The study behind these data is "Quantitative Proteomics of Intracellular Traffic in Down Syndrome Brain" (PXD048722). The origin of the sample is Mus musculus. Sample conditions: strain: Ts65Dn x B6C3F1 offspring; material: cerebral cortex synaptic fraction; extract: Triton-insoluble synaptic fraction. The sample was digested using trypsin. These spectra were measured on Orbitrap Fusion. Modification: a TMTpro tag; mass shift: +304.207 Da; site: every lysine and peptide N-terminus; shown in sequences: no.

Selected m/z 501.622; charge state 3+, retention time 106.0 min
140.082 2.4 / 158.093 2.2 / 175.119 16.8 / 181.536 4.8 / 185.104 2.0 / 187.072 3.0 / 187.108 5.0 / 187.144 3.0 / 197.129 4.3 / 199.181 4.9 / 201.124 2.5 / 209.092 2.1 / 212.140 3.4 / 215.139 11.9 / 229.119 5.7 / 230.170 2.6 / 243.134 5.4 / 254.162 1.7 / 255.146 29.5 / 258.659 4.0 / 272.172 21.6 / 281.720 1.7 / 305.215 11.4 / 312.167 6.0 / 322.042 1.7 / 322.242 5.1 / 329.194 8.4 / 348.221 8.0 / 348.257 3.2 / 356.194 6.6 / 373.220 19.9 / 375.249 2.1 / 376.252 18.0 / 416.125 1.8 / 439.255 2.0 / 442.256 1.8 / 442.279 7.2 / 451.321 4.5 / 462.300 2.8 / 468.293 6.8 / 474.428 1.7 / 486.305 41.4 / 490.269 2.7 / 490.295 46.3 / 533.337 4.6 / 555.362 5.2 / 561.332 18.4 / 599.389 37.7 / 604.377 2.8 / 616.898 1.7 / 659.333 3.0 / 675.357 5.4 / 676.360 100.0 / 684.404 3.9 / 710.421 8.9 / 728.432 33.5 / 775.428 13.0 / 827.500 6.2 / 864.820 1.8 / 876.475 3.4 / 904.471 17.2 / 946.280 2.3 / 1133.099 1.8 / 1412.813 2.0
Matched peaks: [(676.360, "b4"), (490.295, "b2"), (486.305, "y4"), (599.389, "y5"), (728.432, "y6"), (255.146, "y2-NH3"), (272.172, "y2"), (373.220, "y3"), (561.332, "b3"), (376.252, "b1"), (904.471, "b6"), (175.119, "y1"), (775.428, "b5"), (215.139, "IT internal"), (305.215, "cleaved tag"), (710.421, "y6-H2O"), (468.293, "y4-H2O"), (356.194, "y3-NH3"), (827.500, "y7"), (229.119, "VE internal"), (243.134, "EI internal"), (533.337, "a3"), (197.129, "IT-H2O internal"), (876.475, "a6"), (348.257, "a1"), (187.072, "AD internal"), (659.333, "b4-NH3"), (187.144, "IT-CO internal"), (462.300, "a2"), (201.124, "VE-CO internal"), (158.093, "y1-NH3"), (254.162, "y2-H2O")]
Call: ANADVEIITPR
Estimated probability: 99%
Formula: C59[13C]7H112N16[15N]2O21
Calculated mass: 1501.8425 Da
Explained intensity: 82%
Backbone bonds with an ion: 10 of 10
Source protein: Phospholipid phosphatase-related protein type 4 (Plppr4, Q7TME0)
Species: Mus musculus
Observed mass: 1501.844 Da